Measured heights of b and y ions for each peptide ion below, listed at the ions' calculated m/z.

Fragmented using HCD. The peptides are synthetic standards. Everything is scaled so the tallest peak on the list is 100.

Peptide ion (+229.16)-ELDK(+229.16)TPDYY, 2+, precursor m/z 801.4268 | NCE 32
345.145/2 = y2
359.213/12 = b1
472.297/5 = b2
472.794/7 = b4 2+
523.318/14 = b5 2+
557.224/3 = y4
587.324/30 = b3
629.358/100 = b7 2+
710.890/9 = b8 2+
944.582/3 = b4
1015.530/11 = y6
1045.629/3 = b5
1130.557/3 = y7
1243.641/4 = y8

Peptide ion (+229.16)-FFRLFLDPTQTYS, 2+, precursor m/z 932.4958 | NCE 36
269.113/5 = y2
377.239/3 = b1
524.307/2 = b2
527.326/3 = b6 2+
584.839/100 = b7 2+
633.366/3 = b8 2+
680.408/2 = b3
683.890/5 = b9 2+
696.320/3 = y6
747.919/12 = b10 2+
798.443/5 = b11 2+
940.561/2 = b5
1053.645/2 = b6
1168.672/18 = b7
1366.772/1 = b9

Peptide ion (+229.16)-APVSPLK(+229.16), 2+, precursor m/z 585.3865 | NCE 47
301.207/100 = b1
376.276/83 = y1
398.260/18 = b2
489.360/21 = y2
497.328/16 = b3
584.361/21 = b4
586.413/79 = y3
673.445/51 = y4
772.513/5 = y5
869.566/21 = y6

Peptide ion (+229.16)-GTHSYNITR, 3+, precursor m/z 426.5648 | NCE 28
175.119/21 = y1
263.153/87 = b3 2+
276.167/16 = y2
287.192/5 = b1
306.669/73 = b4 2+
333.682/2 = y5 2+
377.198/4 = y6 2+
388.239/39 = b2
389.251/28 = y3
445.222/29 = b6 2+
445.728/16 = y7 2+
501.764/6 = b7 2+
503.294/100 = y4
525.298/33 = b3
552.288/6 = b8 2+
612.330/11 = b4
666.357/67 = y5
753.389/65 = y6

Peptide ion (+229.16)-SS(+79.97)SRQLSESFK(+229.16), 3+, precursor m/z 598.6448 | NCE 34
317.202/17 = b1
364.171/39 = b4 2+
376.276/100 = y1
428.200/21 = b5 2+
484.201/5 = b2
484.742/10 = b6 2+
523.344/40 = y2
592.779/12 = b8 2+
610.376/80 = y3
612.351/16 = y8 2+
655.867/99 = y9 2+
739.419/28 = y4
826.451/60 = y5
939.535/15 = y6
1067.593/16 = y7

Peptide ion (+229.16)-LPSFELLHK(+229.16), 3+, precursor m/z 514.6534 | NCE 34
257.171/99 = y2 2+
313.713/21 = y3 2+
343.254/20 = b1
370.255/9 = y4 2+
376.276/62 = y1
434.776/2 = y5 2+
508.311/2 = y6 2+
513.335/100 = y2
527.339/15 = b3
583.842/3 = b8 2+
600.353/9 = y8 2+
626.419/21 = y3
674.407/19 = b4
739.503/5 = y4
803.450/51 = b5
868.545/1 = y5
916.534/29 = b6
1029.618/13 = b7

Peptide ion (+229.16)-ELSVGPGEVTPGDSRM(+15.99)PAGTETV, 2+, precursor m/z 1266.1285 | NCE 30
359.213/43 = b1
472.297/46 = b2
559.329/66 = b3
658.397/100 = b4
674.336/13 = y7
715.419/65 = b5
812.472/2 = b6
821.371/2 = y8
855.947/13 = b15 2+
869.493/9 = b7
929.464/9 = b16 2+
937.433/3 = y19 2+
998.536/40 = b8
1013.509/12 = b18 2+
1042.020/4 = b19 2+
1064.504/91 = y10
1087.026/2 = y22 2+
1092.544/7 = b20 2+
1097.604/42 = b9
1157.065/21 = b21 2+
1179.531/2 = y11
1198.652/78 = b10
1207.589/13 = b22 2+
1333.605/35 = y13
1434.653/12 = y14
1467.753/77 = b13
1533.721/7 = y15
1816.838/5 = y18
1873.860/10 = y19

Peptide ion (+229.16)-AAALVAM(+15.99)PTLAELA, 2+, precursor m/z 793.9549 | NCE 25
203.139/8 = y2
332.182/5 = y3
556.366/12 = b4
655.434/22 = b5
714.403/14 = y7
726.471/25 = b6
873.507/100 = b7
1071.607/10 = b9
1184.691/6 = b10

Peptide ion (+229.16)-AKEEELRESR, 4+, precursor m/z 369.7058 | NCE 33
175.119/14 = y1
215.155/6 = b2 2+
262.151/28 = y2
274.151/14 = y4 2+
279.676/19 = b3 2+
301.207/67 = b1
330.693/75 = y5 2+
344.197/5 = b4 2+
391.194/15 = y3
395.214/56 = y6 2+
408.719/4 = b5 2+
429.302/30 = b2
434.568/3 = b9 3+
459.736/100 = y7 2+
465.261/2 = b6 2+
524.257/63 = y8 2+
558.345/3 = b3
588.304/7 = y9 2+

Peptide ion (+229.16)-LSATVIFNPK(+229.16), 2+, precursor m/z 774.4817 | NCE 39
343.254/55 = b1
376.276/42 = y1
430.286/36 = b2
473.328/100 = y2
501.323/18 = b3
587.371/23 = y3
602.371/33 = b4
701.440/41 = b5
734.440/24 = y4
814.524/32 = b6
847.524/14 = y5
961.592/13 = b7
1047.640/8 = y7
1075.635/17 = b8
1205.709/14 = y9

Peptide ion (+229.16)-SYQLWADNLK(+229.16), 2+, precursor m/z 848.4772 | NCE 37
317.202/38 = b1
376.276/53 = y1
480.266/36 = b2
489.360/18 = y2
603.403/64 = y3
608.324/100 = b3
718.430/29 = y4
721.408/69 = b4
789.467/40 = y5
907.488/27 = b5
975.546/40 = y6
978.525/16 = b6
1088.630/20 = y7
1093.552/36 = b7
1207.594/16 = b8
1216.689/4 = y8
1320.679/7 = b9
1379.752/7 = y9